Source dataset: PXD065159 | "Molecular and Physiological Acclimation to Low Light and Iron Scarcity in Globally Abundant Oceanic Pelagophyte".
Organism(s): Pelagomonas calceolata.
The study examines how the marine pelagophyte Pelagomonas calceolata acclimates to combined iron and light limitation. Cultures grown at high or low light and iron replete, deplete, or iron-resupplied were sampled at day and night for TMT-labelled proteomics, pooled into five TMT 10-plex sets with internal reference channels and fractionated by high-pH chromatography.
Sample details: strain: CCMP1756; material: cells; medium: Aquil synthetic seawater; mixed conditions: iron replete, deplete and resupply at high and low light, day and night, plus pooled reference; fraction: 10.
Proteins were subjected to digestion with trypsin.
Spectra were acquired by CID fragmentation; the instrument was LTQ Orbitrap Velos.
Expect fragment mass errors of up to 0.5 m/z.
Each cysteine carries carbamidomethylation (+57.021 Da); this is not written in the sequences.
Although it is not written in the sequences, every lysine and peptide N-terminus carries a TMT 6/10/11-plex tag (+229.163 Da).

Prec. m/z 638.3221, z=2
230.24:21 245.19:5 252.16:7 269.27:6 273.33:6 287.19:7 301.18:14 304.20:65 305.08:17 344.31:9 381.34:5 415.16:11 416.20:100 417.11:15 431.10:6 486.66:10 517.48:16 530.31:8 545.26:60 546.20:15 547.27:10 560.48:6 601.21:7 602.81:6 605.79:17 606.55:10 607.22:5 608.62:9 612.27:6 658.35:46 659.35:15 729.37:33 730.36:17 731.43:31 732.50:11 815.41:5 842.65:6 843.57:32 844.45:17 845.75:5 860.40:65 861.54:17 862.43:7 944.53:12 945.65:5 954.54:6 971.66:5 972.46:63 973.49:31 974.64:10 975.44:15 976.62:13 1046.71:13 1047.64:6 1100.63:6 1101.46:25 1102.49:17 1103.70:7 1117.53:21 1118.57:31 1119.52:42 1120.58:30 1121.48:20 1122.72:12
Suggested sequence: ADEIANEER, firm
Formula: C49[13C]4H87N14[15N]O21
Bonds covered: 8 of 8
From protein: Uncharacterized protein (PECAL_5P19970, A0A8J2SVY0)
Location: 254-262
Organism: Pelagomonas calceolata
Order not fixed by the main ion series: none
Fragment ions:
230.24 21 n/a
245.19 5 n/a
252.16 7 n/a
269.27 6 n/a
273.33 6 a1
287.19 7 y2-NH3
301.18 14 b1
304.20 65 y2
305.08 17 n/a
344.31 9 n/a
381.34 5 n/a
415.16 11 y3-H2O
416.20 100 b2
417.11 15 b2+i
431.10 6 n/a
486.66 10 n/a
517.48 16 n/a
530.31 8 y4-NH3
545.26 60 b3
546.20 15 b3+i
547.27 10 y4
560.48 6 n/a
601.21 7 y5-NH3
602.81 6 n/a
605.79 17 n/a
606.55 10 n/a
607.22 5 n/a
608.62 9 n/a
612.27 6 n/a
658.35 46 b4
659.35 15 b4+i
729.37 33 b5
730.36 17 b5+i
731.43 31 y6
732.50 11 y6+i
815.41 5 a6
842.65 6 n/a
843.57 32 b6
844.45 17 b6+i
845.75 5 n/a
860.40 65 y7
861.54 17 y7+i
862.43 7 n/a
944.53 12 n/a
945.65 5 n/a
954.54 6 b7-H2O
971.66 5 n/a
972.46 63 b7
973.49 31 b7+i
974.64 10 n/a
975.44 15 y8
976.62 13 n/a
1046.71 13 n/a
1047.64 6 n/a
1100.63 6 n/a
1101.46 25 b8
1102.49 17 b8+i
1103.70 7 n/a
1117.53 21 n/a
1118.57 31 n/a
1119.52 42 n/a
1120.58 30 n/a
1121.48 20 n/a
1122.72 12 n/a